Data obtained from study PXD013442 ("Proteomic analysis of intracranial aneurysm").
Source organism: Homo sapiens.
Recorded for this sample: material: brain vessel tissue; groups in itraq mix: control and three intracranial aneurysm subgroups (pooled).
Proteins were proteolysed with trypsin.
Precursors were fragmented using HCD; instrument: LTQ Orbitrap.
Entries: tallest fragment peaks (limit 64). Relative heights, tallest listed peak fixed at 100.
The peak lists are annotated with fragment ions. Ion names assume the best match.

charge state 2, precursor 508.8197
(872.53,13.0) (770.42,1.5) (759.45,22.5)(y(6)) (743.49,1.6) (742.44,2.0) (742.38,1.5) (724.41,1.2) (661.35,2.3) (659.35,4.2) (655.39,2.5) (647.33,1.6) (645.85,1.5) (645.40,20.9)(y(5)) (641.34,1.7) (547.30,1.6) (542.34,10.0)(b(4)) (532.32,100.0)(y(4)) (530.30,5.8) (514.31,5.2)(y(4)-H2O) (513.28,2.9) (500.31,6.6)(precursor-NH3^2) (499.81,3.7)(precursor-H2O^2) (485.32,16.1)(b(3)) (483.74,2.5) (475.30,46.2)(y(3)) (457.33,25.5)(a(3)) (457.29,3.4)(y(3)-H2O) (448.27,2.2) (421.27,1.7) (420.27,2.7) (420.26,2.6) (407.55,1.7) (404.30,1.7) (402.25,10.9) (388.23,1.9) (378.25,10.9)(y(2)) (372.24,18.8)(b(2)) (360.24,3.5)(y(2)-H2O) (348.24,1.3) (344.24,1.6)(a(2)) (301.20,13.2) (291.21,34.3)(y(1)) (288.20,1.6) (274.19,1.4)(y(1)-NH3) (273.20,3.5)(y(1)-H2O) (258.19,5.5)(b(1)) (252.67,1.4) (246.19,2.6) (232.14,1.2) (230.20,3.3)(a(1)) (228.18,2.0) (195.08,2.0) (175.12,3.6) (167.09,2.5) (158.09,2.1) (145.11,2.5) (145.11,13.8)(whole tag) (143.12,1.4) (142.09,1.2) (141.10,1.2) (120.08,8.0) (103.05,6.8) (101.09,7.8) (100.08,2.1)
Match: [+144.1021]-LNIGPSK[+144.1021]
Assignment confidence: 0.99
PTMs: an iTRAQ 4-plex tag on the N-terminus and an iTRAQ 4-plex tag on K7; Elemental formula: C40[13C]6H81N11[15N]2O12; Theoretical neutral mass: 1015.6270 Da; Mass error: -2.1 ppm; Share of listed intensity explained: 72%; Source protein: Collagen alpha-3(VI) chain (COL6A3, P12111); Protein positions: 1466-1472; Taxon: Homo sapiens; Neutral mass: 1015.625 Da